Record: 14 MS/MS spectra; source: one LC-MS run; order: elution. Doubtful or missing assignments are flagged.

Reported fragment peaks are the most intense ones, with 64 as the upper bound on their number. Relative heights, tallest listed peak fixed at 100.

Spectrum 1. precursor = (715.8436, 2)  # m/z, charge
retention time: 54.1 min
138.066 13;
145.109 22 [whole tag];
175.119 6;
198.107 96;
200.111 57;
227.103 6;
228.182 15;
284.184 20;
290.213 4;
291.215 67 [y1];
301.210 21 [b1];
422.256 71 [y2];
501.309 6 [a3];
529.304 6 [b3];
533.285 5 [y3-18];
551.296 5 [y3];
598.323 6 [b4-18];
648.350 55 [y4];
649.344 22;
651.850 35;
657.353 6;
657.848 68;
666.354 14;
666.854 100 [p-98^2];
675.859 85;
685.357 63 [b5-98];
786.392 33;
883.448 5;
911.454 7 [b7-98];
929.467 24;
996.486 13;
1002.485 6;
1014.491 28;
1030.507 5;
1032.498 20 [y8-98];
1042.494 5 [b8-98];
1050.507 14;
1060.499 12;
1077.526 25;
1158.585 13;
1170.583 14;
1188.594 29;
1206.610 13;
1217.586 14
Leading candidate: [iTRAQ4plex]-RPMSS[Phospho]PEMK[iTRAQ4plex]
Confidence in the match: 0.75
Runners-up: [iTRAQ4plex]-RPMS[Phospho]SPEMK[iTRAQ4plex] [0.20]

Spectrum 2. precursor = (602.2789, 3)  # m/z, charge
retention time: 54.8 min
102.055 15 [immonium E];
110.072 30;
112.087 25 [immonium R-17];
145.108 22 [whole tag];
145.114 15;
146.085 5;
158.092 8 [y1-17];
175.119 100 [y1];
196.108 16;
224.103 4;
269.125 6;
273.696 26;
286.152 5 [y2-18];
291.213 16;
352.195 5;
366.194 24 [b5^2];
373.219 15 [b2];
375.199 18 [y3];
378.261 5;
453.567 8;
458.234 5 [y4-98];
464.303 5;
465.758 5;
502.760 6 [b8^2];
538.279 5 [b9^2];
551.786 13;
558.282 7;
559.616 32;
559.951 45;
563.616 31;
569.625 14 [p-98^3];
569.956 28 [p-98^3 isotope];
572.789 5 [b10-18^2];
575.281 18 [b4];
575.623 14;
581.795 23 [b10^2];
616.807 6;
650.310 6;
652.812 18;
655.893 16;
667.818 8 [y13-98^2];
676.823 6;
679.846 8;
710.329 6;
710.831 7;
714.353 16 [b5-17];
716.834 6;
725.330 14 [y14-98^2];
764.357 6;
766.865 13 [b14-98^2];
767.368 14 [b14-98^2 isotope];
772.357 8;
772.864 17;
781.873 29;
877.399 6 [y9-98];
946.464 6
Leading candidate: [iTRAQ4plex]-LDSDRVSSASST[Phospho]AER
Confidence in the match: 0.55
Runners-up: [iTRAQ4plex]-LDSDRVSSAS[Phospho]STAER [0.20]; [iTRAQ4plex]-LDSDRVSSASS[Phospho]TAER [0.10]; [iTRAQ4plex]-LDSDRVSS[Phospho]ASSTAER [0.10]

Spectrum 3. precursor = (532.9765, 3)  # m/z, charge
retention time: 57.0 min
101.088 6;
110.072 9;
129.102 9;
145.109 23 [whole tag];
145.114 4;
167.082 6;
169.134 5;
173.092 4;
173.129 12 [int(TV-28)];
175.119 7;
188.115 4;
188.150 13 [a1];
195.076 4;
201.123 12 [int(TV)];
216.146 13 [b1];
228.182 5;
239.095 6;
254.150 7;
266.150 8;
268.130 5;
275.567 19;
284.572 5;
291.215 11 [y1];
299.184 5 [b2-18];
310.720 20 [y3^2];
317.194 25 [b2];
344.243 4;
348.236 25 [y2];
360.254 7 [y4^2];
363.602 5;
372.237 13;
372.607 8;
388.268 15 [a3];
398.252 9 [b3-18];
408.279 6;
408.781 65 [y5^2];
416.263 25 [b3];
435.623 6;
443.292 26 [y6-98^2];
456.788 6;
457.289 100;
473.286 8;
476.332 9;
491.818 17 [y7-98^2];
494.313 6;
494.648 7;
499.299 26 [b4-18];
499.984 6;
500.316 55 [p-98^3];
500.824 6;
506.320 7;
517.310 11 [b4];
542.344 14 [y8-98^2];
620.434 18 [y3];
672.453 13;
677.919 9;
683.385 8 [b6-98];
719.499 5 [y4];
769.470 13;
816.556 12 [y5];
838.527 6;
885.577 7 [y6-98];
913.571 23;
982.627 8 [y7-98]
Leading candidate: [iTRAQ4plex]-ATVTPS[Phospho]PVK[iTRAQ4plex]GK[iTRAQ4plex]
Confidence in the match: 0.99

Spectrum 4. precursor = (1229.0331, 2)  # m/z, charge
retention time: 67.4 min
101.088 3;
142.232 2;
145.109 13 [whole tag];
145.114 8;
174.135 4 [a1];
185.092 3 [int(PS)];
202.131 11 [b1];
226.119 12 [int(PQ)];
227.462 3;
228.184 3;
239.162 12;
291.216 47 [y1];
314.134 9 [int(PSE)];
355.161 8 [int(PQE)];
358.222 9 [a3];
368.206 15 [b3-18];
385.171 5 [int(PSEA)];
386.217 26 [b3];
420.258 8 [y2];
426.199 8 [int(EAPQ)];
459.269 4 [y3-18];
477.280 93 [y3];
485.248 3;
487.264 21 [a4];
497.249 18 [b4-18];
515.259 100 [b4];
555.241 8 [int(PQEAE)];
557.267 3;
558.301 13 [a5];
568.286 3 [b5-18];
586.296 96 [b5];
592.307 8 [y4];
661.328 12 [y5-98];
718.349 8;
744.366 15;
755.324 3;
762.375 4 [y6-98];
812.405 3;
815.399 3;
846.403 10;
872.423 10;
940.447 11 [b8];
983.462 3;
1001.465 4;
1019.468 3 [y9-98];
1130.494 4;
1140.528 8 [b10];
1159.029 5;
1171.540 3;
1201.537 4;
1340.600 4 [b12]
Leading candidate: [iTRAQ4plex]-GPSEAPQEAEAEEGATS[Phospho]DGEK[iTRAQ4plex]
Confidence in the match: 0.85
Runners-up: [iTRAQ4plex]-GPSEAPQEAEAEEGAT[Phospho]SDGEK[iTRAQ4plex] [0.10]

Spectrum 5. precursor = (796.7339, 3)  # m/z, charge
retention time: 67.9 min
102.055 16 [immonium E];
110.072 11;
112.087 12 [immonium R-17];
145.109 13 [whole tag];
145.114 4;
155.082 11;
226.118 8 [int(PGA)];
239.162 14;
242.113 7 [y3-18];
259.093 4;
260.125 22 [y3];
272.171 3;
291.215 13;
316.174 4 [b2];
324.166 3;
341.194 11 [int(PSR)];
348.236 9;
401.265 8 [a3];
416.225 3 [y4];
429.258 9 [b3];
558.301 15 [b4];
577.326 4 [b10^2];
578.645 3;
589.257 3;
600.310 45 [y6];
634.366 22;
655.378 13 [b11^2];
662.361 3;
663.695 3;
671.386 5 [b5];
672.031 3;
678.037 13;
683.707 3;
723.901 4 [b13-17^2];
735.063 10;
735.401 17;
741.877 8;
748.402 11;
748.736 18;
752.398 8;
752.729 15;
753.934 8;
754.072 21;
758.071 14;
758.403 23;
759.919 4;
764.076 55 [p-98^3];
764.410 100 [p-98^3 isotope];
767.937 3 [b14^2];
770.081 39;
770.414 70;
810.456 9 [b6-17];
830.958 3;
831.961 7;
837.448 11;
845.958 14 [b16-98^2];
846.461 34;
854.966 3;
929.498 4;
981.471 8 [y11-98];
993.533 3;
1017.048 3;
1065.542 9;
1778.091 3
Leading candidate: [iTRAQ4plex]-GNLELRPGATRPGASS[Phospho]PSRPGS
Confidence in the match: 0.85

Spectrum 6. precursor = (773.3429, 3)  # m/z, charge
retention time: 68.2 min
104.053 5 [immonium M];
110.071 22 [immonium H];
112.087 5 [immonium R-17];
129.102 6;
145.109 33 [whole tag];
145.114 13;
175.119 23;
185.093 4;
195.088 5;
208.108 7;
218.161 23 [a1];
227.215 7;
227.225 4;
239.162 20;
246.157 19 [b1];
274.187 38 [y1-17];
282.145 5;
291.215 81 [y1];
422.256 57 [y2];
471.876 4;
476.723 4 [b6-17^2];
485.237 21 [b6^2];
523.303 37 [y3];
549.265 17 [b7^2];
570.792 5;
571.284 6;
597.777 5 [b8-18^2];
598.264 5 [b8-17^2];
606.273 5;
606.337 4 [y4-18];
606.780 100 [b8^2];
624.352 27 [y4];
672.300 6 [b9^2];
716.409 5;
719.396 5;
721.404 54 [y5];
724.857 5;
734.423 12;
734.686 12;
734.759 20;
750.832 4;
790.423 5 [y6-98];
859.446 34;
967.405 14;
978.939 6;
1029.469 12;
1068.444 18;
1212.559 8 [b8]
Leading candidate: [iTRAQ4plex]-TWHERDQDMSS[Phospho]PTTMK[iTRAQ4plex]
Confidence in the match: 0.90
Runners-up: [iTRAQ4plex]-TWHERDQDMS[Phospho]SPTTMK[iTRAQ4plex] [0.10]

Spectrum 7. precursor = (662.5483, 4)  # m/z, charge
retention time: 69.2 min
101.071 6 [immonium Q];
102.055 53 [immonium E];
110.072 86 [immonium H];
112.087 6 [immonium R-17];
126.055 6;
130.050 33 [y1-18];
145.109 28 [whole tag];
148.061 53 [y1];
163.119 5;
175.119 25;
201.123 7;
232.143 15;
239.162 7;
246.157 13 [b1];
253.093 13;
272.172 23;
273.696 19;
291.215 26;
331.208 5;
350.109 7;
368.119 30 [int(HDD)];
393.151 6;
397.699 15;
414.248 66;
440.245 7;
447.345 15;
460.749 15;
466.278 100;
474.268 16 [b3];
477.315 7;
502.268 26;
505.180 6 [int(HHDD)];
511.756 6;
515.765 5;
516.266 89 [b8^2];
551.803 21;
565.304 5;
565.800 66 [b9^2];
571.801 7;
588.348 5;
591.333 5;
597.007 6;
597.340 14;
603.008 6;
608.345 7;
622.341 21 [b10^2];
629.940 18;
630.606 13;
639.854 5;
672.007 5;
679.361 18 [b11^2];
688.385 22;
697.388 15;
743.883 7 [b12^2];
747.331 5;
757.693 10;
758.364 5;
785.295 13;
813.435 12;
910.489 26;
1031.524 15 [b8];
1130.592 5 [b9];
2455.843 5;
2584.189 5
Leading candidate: [iTRAQ4plex]-TVETRDGQVINETS[Phospho]QHHDDLE
Confidence in the match: 0.60
Runners-up: [iTRAQ4plex]-TVETRDGQVINET[Phospho]SQHHDDLE [0.30]

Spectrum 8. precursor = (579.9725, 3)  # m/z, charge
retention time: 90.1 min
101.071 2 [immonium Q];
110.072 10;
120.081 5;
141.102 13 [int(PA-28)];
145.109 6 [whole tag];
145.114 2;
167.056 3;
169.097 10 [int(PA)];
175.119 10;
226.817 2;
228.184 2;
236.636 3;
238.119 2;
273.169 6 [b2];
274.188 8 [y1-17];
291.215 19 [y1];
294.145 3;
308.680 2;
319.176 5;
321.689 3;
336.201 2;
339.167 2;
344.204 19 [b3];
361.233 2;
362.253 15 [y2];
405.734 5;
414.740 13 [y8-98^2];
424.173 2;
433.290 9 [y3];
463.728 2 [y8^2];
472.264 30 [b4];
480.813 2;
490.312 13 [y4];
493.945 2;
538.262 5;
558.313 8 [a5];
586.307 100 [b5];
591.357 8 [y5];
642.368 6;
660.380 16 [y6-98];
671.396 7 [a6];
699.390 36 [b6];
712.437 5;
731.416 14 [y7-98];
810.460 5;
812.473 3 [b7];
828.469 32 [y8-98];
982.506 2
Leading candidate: [iTRAQ4plex]-GAAQNIIPAS[Phospho]TGAAK[iTRAQ4plex]
Confidence in the match: 0.85

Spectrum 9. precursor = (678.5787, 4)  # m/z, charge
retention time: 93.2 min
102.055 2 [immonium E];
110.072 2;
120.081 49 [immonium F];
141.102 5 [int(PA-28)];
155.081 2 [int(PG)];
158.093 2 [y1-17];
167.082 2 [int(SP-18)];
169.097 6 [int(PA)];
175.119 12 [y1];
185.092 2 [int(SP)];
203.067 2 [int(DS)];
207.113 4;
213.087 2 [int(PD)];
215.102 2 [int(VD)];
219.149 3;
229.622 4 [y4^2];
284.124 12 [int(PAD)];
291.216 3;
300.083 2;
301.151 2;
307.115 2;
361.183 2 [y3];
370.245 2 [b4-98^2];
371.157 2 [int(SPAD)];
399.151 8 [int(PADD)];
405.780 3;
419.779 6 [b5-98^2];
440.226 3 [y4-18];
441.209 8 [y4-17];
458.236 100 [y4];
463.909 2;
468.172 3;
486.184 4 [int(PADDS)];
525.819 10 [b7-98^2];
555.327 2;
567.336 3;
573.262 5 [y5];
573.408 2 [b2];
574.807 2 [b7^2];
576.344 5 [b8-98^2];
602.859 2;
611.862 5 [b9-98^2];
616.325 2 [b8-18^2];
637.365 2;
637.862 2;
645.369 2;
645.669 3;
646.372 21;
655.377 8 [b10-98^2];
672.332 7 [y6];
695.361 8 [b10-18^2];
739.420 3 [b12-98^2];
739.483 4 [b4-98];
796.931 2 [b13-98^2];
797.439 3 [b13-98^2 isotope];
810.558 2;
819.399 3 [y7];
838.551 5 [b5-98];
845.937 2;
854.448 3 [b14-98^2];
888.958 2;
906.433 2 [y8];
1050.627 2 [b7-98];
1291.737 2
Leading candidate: [iTRAQ4plex]-RK[iTRAQ4plex]PS[Phospho]VPDTASPADDSFVDPGER
Confidence in the match: 0.99

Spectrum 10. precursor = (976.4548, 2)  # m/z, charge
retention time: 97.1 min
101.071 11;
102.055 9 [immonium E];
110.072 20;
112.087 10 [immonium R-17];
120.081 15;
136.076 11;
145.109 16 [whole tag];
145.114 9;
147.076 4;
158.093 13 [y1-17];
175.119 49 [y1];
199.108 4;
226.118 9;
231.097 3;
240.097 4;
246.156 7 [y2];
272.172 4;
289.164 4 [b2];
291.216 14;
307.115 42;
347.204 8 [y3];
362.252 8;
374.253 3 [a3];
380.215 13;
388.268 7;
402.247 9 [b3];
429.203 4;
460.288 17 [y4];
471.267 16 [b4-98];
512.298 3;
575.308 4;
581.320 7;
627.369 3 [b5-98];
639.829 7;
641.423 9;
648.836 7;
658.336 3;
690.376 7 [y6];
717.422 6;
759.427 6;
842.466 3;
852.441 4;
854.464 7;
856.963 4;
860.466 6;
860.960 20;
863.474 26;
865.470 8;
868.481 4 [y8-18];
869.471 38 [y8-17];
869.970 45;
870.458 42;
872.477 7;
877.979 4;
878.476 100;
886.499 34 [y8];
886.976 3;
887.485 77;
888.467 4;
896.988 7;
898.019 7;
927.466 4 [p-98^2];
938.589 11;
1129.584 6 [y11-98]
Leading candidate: [iTRAQ4plex]-GSLS[Phospho]RSSS[Phospho]PVTELTAR
Confidence in the match: 0.75
Runners-up: [iTRAQ4plex]-GSLS[Phospho]RS[Phospho]SSPVTELTAR [0.15]; [iTRAQ4plex]-GSLS[Phospho]RSS[Phospho]SPVTELTAR [0.10]

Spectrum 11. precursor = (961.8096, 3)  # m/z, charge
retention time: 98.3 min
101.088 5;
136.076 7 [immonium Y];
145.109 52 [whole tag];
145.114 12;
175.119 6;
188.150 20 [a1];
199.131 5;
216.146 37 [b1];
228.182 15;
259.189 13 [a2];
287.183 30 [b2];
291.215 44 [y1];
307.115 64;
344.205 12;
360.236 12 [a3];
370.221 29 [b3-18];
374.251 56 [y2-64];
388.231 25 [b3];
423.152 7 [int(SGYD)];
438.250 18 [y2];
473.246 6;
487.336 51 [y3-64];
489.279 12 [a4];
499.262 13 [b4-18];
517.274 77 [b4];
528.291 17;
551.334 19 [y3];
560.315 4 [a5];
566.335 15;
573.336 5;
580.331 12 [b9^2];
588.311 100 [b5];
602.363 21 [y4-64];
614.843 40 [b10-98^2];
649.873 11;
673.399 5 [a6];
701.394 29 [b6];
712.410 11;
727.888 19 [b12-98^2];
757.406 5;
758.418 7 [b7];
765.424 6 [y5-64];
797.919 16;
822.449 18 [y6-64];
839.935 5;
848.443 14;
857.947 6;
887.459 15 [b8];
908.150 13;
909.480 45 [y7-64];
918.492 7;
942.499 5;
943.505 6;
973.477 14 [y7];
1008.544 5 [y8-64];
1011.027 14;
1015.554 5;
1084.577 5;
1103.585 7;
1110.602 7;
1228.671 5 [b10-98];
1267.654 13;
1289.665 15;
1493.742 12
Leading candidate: [iTRAQ4plex]-AATEALGEK[iTRAQ4plex]S[Phospho]PEGTTVSGYDIM[Oxidation]K[iTRAQ4plex]
Confidence in the match: 0.99

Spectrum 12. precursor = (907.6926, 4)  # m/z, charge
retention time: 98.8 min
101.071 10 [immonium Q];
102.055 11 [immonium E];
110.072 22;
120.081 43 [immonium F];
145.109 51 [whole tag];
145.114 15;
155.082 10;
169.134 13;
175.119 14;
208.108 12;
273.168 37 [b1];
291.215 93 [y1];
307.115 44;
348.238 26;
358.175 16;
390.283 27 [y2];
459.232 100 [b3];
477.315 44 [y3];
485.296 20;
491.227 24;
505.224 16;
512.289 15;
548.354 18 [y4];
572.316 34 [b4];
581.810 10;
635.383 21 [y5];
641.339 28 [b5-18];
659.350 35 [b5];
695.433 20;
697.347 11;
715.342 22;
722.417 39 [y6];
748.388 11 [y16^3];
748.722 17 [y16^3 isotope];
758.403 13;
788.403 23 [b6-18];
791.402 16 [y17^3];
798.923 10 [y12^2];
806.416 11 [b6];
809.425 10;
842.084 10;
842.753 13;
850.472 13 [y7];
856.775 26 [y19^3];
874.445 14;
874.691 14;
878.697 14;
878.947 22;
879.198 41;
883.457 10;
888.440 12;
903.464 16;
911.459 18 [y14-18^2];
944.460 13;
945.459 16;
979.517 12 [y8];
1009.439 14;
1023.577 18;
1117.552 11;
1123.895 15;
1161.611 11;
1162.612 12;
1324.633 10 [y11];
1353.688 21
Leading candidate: [iTRAQ4plex]-QADLSFSS[Phospho]PVEMK[iTRAQ4plex]NEK[iTRAQ4plex]SEEEQSSASVK[iTRAQ4plex]
Confidence in the match: 0.80
Runners-up: [iTRAQ4plex]-QADLSFS[Phospho]SPVEMK[iTRAQ4plex]NEK[iTRAQ4plex]SEEEQSSASVK[iTRAQ4plex] [0.20]

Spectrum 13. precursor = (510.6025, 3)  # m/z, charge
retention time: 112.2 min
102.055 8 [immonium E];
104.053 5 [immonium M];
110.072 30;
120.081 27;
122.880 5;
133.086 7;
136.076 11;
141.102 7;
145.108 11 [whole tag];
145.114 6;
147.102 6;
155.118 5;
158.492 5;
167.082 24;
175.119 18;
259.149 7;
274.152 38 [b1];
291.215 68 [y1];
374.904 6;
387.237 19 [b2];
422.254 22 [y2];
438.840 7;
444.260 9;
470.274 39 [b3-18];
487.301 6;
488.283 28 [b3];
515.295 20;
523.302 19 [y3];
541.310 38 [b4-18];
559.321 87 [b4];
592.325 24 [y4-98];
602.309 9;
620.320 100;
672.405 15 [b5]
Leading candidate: [iTRAQ4plex]-EITALAPS[Phospho]TMK[iTRAQ4plex]
Confidence in the match: 0.95

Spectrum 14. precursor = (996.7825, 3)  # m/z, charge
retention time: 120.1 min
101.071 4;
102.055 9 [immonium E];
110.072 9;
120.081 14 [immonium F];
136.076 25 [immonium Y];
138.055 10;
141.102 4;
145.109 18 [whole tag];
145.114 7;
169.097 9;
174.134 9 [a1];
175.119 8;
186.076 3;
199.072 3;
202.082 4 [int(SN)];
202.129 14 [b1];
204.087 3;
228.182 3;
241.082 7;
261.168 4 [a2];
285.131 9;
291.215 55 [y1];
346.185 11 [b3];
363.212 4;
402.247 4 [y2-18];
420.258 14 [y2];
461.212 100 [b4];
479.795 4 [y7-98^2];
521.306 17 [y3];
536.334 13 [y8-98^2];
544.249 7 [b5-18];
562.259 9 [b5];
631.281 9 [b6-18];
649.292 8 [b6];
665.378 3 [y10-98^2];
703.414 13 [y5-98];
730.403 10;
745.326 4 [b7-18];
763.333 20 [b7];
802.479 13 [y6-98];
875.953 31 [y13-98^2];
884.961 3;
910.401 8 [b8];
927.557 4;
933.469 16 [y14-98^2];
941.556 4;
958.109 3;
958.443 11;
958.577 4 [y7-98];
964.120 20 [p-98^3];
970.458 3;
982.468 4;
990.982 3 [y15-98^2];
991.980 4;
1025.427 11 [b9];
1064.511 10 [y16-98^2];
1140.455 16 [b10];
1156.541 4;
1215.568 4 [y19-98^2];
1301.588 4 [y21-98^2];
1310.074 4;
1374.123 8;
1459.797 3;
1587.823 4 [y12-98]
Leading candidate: [iTRAQ4plex]-GSGDTSNFDDYEEEEIRVS[Phospho]ITEK[iTRAQ4plex]
Confidence in the match: 0.98

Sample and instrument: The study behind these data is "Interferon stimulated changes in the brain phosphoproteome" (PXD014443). This sample is of Mus musculus origin. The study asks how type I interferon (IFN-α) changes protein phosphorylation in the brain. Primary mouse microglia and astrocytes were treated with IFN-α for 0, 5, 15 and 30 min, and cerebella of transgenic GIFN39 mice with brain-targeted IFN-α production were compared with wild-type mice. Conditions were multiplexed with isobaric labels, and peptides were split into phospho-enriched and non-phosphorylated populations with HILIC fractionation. Experimental condition: material: primary astrocytes; extract: singly phosphorylated peptides; fraction: 2. Digested with trypsin. The mass spectrometer was Q Exactive.